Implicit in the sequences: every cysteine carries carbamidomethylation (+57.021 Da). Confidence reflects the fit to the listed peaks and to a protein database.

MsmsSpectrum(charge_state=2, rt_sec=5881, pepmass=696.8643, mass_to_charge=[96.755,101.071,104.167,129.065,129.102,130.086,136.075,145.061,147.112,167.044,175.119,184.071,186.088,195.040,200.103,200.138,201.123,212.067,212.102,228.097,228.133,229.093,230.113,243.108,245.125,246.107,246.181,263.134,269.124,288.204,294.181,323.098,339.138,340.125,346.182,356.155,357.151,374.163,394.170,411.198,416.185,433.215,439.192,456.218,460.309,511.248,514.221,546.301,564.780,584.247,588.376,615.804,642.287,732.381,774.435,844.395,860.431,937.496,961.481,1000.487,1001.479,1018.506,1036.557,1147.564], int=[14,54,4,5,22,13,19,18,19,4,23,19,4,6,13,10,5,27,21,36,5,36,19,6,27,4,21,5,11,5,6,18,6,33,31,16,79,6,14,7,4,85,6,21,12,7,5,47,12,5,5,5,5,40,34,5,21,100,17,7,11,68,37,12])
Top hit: NNQVYGEQTIVK
Conf.: highly likely, 90%
Not ruled out: none in contention
Precursor error: +6.9 ppm; Intensity explained: 43%; Backbone bonds with an ion: 8 of 11; From protein: threonine--tRNA ligase (TRIADDRAFT_50865, B3S7Z1); Precursor neutral mass: 1391.714 Da
Assigned peaks: Q immonium (101.071), y1-18 (129.102), y1-17 (130.086), Y immonium (136.075), y1 (147.112), b2-17 (212.067), b2 (229.093), y2 (246.181), b3-18 (339.138), b3-17 (340.125), b3 (357.151), b4-17 (439.192), b4 (456.218), y4 (460.309), y5 (588.376), y7 (774.435), y8 (937.496), y9 (1036.557)
Further peaks fit a co-eluting peptide: SGTQGTQWLSGNR/2 at m/z 696.34, with b2 (145.061), y1 (175.119), b3 (246.107), y3 (346.182), b4 (374.163), y4 (433.215), y5 (546.301), y6 (732.381), y7 (860.431), y8 (961.481), y9 (1018.506)

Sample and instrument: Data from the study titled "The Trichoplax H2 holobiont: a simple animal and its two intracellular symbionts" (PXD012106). The sample derives from Trichoplax sp. H2. Sample conditions: material: whole animals. Digested with trypsin. Instrument: Q Exactive (fragmentation by HCD).